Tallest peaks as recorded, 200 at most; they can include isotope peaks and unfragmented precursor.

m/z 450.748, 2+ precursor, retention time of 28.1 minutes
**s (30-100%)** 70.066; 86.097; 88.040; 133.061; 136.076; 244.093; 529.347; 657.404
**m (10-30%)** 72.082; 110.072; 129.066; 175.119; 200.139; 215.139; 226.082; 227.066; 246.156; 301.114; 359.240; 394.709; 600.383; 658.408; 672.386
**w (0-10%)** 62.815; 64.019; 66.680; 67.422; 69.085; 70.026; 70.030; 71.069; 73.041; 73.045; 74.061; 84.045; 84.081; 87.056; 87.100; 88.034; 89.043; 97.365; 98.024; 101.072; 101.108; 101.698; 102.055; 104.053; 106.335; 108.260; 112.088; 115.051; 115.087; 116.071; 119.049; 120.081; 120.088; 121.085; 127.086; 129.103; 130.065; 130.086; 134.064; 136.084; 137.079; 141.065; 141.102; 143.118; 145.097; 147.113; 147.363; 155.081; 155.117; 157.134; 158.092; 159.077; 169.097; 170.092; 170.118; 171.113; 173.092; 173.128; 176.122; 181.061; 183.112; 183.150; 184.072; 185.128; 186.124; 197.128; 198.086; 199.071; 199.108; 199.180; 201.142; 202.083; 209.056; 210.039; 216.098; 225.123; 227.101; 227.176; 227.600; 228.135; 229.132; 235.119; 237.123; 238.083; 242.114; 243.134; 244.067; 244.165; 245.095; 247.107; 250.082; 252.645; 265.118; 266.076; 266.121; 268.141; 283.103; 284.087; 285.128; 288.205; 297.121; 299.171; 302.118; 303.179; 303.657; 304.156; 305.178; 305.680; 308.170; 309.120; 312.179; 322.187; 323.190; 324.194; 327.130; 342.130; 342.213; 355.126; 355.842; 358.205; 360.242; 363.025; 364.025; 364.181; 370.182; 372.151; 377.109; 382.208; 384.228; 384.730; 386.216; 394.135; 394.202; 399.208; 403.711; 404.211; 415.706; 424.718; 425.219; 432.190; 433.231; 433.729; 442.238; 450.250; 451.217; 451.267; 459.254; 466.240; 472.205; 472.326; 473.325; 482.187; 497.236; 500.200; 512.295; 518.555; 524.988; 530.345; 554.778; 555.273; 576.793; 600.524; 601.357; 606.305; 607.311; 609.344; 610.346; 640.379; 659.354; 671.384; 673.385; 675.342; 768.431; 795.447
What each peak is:
175.12	y1 +R
246.16	y2 +A
359.24	y3 +L
472.33	y4 +L
529.35	y5 +G
600.38	y6 +A
657.40	y7 +G
244.09	b2 +DQ
301.11	b3 +G
372.15	b4 +A
158.09	y1-NH3
229.13	y2-NH3
342.21	y3-NH3
640.38	y7-NH3
768.43	y8-NH3
226.08	b2-H2O
227.07	b2-NH3
283.10	b3-H2O
284.09	b3-NH3
355.13	b4-NH3
88.04	a1
216.10	a2
442.24	precursor-NH3++
129.07	int(GA)
143.12	int(GL-CO)
157.13	int(LA-CO)
171.11	int(GL)
185.13	int(LA)
199.18	int(LL-CO)
227.18	int(LL)
299.17	int(GAGL)
84.05	Imm-Q-NH3
86.10	Imm-L/I
101.07	Imm-Q
112.09	Imm-R-NH3
87.10	Imm-L/I iso1
89.04	a1 iso1
176.12	y1 iso1
245.10	b2 iso1
302.12	b3 iso1
360.24	y3 iso1
473.33	y4 iso1
658.41	y7 iso1
Matches:
1. DQGAGLLAR, probability 99%
Modifications: none
Formula: C37H65N13O13
Theoretical neutral mass: 899.4825 Da
Share of listed intensity explained: 45%
Cleavages seen: 7 of 8
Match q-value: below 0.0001
Residues the ladder does not order: D1-Q2

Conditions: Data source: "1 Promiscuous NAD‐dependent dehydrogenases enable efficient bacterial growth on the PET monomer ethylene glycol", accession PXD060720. The sample was taken from Paracoccus denitrificans SD1. Sample conditions: material: cells. Protease for the digest: trypsin. Data were collected with HCD fragmentation on Orbitrap Exploris 480.